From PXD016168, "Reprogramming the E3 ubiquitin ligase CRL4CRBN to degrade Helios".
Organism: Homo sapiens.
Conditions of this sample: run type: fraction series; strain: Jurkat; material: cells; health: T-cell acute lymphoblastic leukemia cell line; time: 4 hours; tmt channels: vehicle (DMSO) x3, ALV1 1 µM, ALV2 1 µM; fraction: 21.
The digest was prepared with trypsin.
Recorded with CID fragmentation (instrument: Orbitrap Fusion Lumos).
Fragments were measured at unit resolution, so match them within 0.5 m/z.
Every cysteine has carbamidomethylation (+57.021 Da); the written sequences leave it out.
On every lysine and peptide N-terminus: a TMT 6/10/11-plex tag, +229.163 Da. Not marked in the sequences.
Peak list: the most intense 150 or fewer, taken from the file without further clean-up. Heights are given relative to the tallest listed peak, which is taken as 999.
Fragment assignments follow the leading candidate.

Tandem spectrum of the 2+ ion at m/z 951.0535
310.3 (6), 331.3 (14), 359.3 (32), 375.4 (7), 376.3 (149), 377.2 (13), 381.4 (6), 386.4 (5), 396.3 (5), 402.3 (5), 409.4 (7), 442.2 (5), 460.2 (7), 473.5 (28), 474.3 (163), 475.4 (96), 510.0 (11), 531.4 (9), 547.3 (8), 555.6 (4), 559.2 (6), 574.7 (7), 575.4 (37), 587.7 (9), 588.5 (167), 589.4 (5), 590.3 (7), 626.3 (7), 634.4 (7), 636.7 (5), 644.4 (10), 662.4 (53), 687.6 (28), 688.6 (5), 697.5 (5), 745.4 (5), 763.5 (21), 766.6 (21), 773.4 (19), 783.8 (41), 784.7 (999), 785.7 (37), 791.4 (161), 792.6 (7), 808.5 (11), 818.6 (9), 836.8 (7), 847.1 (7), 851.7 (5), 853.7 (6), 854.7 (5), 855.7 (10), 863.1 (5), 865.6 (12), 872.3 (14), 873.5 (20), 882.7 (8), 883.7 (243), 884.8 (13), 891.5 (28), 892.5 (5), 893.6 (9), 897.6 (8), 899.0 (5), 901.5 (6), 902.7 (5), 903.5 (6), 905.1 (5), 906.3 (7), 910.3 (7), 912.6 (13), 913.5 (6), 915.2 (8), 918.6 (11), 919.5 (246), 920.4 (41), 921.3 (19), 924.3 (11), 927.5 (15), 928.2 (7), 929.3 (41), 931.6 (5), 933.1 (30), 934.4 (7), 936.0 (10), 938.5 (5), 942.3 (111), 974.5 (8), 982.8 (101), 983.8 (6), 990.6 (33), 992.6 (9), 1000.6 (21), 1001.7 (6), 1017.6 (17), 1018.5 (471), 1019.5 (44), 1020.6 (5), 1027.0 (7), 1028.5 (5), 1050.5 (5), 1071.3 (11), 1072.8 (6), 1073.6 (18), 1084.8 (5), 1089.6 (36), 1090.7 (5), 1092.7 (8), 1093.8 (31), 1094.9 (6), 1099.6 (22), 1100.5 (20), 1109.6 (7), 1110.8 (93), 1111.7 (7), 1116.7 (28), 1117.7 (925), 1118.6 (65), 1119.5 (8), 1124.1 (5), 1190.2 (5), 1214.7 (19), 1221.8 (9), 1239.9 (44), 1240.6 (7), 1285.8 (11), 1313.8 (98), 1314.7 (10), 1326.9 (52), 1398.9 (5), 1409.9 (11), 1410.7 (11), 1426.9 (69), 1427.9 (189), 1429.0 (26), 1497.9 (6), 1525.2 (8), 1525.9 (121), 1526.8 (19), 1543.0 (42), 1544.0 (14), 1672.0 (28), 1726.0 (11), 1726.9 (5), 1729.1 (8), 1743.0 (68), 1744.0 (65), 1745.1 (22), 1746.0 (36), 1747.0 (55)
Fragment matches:
376.3 y(1)
377.2 y(1) isotope
474.3 b(2)
475.4 y(2)
575.4 b(3)
588.5 y(3)
589.4 y(3) isotope
662.4 b(4)
687.6 y(4)
688.6 y(4) isotope
763.5 a(5)
766.6 y(5)-H2O
784.7 y(5)
785.7 y(5) isotope
791.4 b(5)
792.6 b(5) isotope
883.7 y(6)
884.8 y(6) isotope
891.5 a(6)
919.5 b(6)
920.4 b(6) isotope
942.3 p-H2O++
982.8 y(7)
983.8 y(7) isotope
990.6 a(7)
1000.6 b(7)-H2O
1001.7 b(7)-H2O isotope
1018.5 b(7)
1019.5 b(7) isotope
1089.6 a(8)
1093.8 y(8)-NH3
1094.9 y(8)-NH3 isotope
1099.6 b(8)-H2O
1110.8 y(8)
1111.7 y(8) isotope
1117.7 b(8)
1118.6 b(8) isotope
1239.9 y(9)
1313.8 b(10)
1314.7 b(10) isotope
1326.9 y(10)
1426.9 b(11)
1427.9 y(11)
1429.0 y(11) isotope
1525.9 b(12)
1526.8 b(12) isotope
1543.0 y(12)
1544.0 y(12) isotope
Top hit: EDTSEQVVPVLVK 99%
Modifications: only the fixed ones | Chemical formula: C79[13C]8H147N17[15N]2O27 | Calculated mass: 1900.0923 Da | Error: +0.1 ppm | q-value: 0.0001 | Order not fixed by the main ion series: none